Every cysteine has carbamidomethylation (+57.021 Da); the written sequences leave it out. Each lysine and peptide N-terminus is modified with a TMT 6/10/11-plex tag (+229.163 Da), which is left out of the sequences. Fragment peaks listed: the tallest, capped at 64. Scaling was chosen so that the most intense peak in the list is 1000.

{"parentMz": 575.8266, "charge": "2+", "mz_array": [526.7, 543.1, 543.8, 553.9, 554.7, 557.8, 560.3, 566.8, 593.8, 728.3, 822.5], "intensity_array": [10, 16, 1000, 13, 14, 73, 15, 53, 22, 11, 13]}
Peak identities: no assignments
Top candidate: no peptide assigned

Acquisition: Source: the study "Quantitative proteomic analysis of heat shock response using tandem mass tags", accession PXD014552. Source species: Saccharomyces cerevisiae. Sample conditions: run type: fraction series; method: TMT 2-plex, multinotch SPS-MS3, Orbitrap Fusion; fraction: fraction 18. Fragment m/z values are accurate only to about 0.5.